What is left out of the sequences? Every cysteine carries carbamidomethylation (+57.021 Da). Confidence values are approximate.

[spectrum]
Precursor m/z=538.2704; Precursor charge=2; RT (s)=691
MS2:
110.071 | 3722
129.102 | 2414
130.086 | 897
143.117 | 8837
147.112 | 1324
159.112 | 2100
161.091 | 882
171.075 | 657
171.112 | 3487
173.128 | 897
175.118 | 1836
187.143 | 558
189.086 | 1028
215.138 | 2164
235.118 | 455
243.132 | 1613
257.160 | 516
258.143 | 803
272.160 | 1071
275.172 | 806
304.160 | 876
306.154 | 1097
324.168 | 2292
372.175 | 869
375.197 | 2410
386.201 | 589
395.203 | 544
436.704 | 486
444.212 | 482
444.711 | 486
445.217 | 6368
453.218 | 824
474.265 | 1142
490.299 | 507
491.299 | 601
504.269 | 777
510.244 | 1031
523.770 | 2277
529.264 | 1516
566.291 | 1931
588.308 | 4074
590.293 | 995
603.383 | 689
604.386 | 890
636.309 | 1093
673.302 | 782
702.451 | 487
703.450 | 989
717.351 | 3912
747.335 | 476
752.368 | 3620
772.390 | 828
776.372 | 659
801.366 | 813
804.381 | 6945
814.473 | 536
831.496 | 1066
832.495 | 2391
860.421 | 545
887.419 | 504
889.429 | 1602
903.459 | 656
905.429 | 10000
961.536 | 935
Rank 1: GITSENVAER
Probability: 99%
Alternative assignments: none in contention
Monoisotopic mass: 1074.5306 Da | Explained intensity: 49% | Protein's organism: Homo sapiens | Measured neutral mass: 1074.526 Da | Termini: one end was not made by the enzyme | Order not shown by the fragments: G1-I2
Fragment assignments: y1 = 175.118, y2 = 304.160, y3 = 375.197, y4 = 474.265, y5 = 588.308, y6 = 717.351, y7 = 804.381, y8 = 905.429, y8++ = 453.218, b2 = 171.112, b3 = 272.160, y8-H2O = 887.419, y8-H2O++ = 444.212, a2 = 143.117, p-H2O++ = 529.264, int(TS-CO) = 161.091, int(TS-H2O) = 171.075, int(IT-CO) = 187.143, int(TS) = 189.086, int(IT) = 215.138, y8-H2O++ isotope = 444.711
Likely interfering peptide: SVHWYQQK [z=2] - y1 = 147.112, y2 = 275.172, b3 = 324.168, b4 = 510.244, y4 = 566.291, b5 = 673.302, y5 = 752.368, b6 = 801.366, y6 = 889.429

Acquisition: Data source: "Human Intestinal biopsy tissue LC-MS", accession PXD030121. Sample: Homo sapiens. Recorded for this sample: material: colon biopsy tissue; clinical group: severe ulcerative colitis; treatment: none (no infliximab history). The peptides come from proteins digested with trypsin. Instrument: Orbitrap Exploris 480, HCD.